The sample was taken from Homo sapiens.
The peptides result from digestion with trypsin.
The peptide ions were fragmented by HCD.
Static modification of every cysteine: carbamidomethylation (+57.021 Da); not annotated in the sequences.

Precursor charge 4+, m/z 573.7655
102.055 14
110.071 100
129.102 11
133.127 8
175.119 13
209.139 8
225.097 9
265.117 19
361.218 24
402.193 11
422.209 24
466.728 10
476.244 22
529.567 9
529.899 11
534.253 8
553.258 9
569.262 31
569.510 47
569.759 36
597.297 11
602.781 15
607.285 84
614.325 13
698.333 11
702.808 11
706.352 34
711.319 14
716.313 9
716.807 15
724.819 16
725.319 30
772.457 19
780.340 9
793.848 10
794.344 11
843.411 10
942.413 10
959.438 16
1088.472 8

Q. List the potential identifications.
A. QLRTDTEDEHSHHVMDSVR
Probability correct: 0.99
Other contenders: none

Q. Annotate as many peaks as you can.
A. 175.119 y_1 +R, 361.218 y_3 +SV, 476.244 y_4 +D, 607.285 y_5 +M, 706.352 y_6 +V, 843.411 y_7 +H, 422.209 y_7^2, 534.253 y_9^2 +SH, 602.781 y_10^2 +H, 402.193 y_10^3, 724.819 y_12^2 +DE, 614.325 b_5, 959.438 b_8 +TED, 1088.472 b_9 +E, 725.319 b_12^2 +HSH, 793.848 b_13^2 +H, 529.567 b_13^3, 780.340 y_13-H2O^2, 597.297 b_5-NH3, 942.413 b_8-NH3, 716.313 b_12-H2O^2, 716.807 b_12-NH3^2, 569.262 p-H2O^4, 569.510 p-NH3^4, 225.097 internal HS, 102.055 imm E, 110.071 imm H, 529.899 b_13^3 13C, 569.759 p-NH3^4 13C, 794.344 b_13^2 13C

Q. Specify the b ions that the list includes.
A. b5, b8, b9, b12 and b13.

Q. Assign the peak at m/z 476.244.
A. m/z 476.244 corresponds to y_4, i.e. the last 4 residues (DSVR), charge 1+.